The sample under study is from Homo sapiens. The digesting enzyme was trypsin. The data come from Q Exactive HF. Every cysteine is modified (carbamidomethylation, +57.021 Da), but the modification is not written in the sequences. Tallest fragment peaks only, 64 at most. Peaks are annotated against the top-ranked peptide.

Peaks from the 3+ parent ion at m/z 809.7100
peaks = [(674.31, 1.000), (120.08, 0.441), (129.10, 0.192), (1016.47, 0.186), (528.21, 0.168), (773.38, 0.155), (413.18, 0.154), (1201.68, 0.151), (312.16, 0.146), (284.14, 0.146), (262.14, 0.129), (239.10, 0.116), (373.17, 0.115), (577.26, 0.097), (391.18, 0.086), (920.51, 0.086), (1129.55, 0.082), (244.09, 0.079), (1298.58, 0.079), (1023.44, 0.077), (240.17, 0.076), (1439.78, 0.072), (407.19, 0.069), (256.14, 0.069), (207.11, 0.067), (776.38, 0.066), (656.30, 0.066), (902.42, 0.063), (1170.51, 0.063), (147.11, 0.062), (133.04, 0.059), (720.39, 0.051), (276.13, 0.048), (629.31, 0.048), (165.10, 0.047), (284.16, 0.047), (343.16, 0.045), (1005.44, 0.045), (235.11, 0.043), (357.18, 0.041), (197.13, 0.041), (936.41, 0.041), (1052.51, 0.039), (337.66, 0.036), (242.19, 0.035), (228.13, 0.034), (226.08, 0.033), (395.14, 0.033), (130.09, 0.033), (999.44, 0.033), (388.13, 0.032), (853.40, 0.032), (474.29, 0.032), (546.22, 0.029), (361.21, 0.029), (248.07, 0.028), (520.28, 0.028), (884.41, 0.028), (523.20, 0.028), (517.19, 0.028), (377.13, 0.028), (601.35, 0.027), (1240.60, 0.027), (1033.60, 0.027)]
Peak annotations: 147.11 -> y(1), 262.14 -> y(2), 391.18 -> y(3), 577.26 -> y(4), 674.31 -> y(5), 337.66 -> y(5) 2+, 773.38 -> y(6), 902.42 -> y(7), 1016.47 -> y(8), 1129.55 -> y(9), 242.19 -> b(2), 629.31 -> b(5), 776.38 -> b(6), 936.41 -> b(7), 1023.44 -> b(8), 1170.51 -> b(9), 1298.58 -> b(10), 129.10 -> y(1)-H2O, 130.09 -> y(1)-NH3, 373.17 -> y(3)-H2O, 656.30 -> y(5)-H2O, 884.41 -> y(7)-H2O, 999.44 -> y(8)-NH3, 1005.44 -> b(8)-H2O, 197.13 -> int VP, 207.11 -> int SF-CO, 226.08 -> int NE-H2O, 228.13 -> int IN, 235.11 -> int SF, 244.09 -> int NE, 248.07 -> int CS, 256.14 -> int PW-CO, 276.13 -> int FQ, 284.14 -> int PW, 343.16 -> int NEV, 357.18 -> int INE, 377.13 -> int FCS-H2O, 388.13 -> int EEE, 395.14 -> int FCS, 413.18 -> int PWE, 523.20 -> int CSFQ, 528.21 -> int PWED, 120.08 -> Imm-F, 133.04 -> Imm-C(cam)
Peptide: LKEEEFCSFQINEVPWEDK
How sure: 99%
Competing matches: none
Mods: only the fixed ones
Formula: C109H159N25O36S
Calculated mass: 2426.1100 Da
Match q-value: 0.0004
Observed mass: 2426.108 Da